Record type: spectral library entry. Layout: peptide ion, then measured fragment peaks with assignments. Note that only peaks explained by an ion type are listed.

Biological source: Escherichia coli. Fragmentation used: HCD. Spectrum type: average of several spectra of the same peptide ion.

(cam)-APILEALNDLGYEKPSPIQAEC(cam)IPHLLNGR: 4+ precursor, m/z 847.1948
	232.1408=8 "y2"
	235.1211=7 "int PH"
	243.1357=6 "int LE"
	314.1736=12 "int LEA"
	324.2310=6 "int PIL"
	339.2049=21 "b3"
	343.1642=6 "int LND"
	346.1845=7 "y3"
	403.7387=20 "y7^2"
	414.2003=6 "int ALND"
	452.2906=9 "b4"
	453.2774=6 "int PILE"
	459.2713=12 "y4"
	524.3109=7 "int PILEA"
	572.3553=14 "y5"
	581.3347=13 "b5"
	652.3688=15 "b6"
	765.4545=6 "b7"
	806.4698=100 "y7"
	809.4400=7 "y14^2"
	876.4519=6 "b16-17^2"
	901.4847=15 "y16^2"
	919.5458=6 "y8"
	994.5338=9 "b9"
	1079.5874=11 "y9"
	1140.1013=8 "y20^2"
	1140.5867=9 "y20^2+i"
	1208.6327=9 "y10"
	1279.6648=11 "y11"
ID confidence: 99%

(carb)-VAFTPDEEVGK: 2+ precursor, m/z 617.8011
	115.0868=75 "a1"
	120.0810=86 "imm F"
	129.1023=37 "y1-18"
	130.0863=15 "y1-17"
	143.0815=84 "b1"
	147.1127=19 "y1"
	186.1234=9 "a2"
	191.1174=9 "int AF-28"
	204.1344=17 "y2"
	213.0864=8 "int PD"
	214.1185=92 "b2"
	219.1124=11 "int AF"
	221.1281=13 "int FT-28"
	249.1226=19 "int FT"
	303.2027=16 "y3"
	320.1603=14 "int AFT"
	342.1300=9 "int PDE"
	361.1872=16 "b3"
	387.1872=28 "y7^2"
	428.7044=7 "y8-18^2"
	432.2448=8 "y4"
	471.1715=28 "int PDEE"
	502.2382=12 "y9-18^2"
	561.2866=16 "y5"
	570.2394=20 "int PDEEV"
	676.3157=9 "y6"
	773.3665=100 "y7"
	874.4137=39 "y8"
	1021.4832=21 "y9"
	1092.5253=18 "y10"
ID confidence: 99%

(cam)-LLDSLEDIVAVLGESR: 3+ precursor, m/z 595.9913
	143.1192=43 "a1"
	158.0939=5 "y1-17"
	171.1144=12 "b1"
	175.1208=13 "y1"
	185.1669=6 "int IV-28"
	201.1248=6 "int SL"
	213.1612=4 "int IV"
	245.0796=4 "int ED"
	245.1261=10 "y2-17"
	256.2038=35 "a2"
	262.1533=44 "y2"
	284.1995=16 "b2"
	391.1968=7 "y3"
	399.2282=18 "b3"
	431.1938=5 "y4-17"
	445.1965=5 "int DSLE"
	448.2189=100 "y4"
	468.2489=11 "b4-18"
	486.2590=14 "b4"
	544.2770=3 "y5-17"
	561.3042=54 "y5"
	571.3482=4 "a5"
	581.3349=19 "b5-18"
	599.3445=7 "b5"
	660.3732=38 "y6"
	728.3855=14 "b6"
	731.4103=59 "y7"
	825.4040=4 "b7-18"
	826.3972=3 "b7-18+i"
	830.4820=17 "y8"
	843.4164=68 "b7"
	928.5009=6 "a8"
	956.5003=19 "b8"
	1055.5725=5 "b9"
ID confidence: 99%

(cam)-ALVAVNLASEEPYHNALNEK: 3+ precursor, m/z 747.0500
	171.1145=8 "int VA"
	214.1216=7 "int VN"
	214.1568=100 "a2"
	242.1520=44 "b2"
	276.1575=5 "y2"
	299.1741=8 "int NLA"
	327.2051=5 "int VNL"
	341.2200=16 "b3"
	390.2035=6 "y3"
	398.2438=6 "int AVNL"
	412.2582=5 "b4"
	688.3592=6 "y6"
	825.4310=8 "y7"
	1085.5383=22 "y9"
	1214.5765=7 "y10"
	1430.6633=10 "y12"
	1501.6844=7 "y13"
	1502.6910=7 "y13+i"
ID confidence: 99%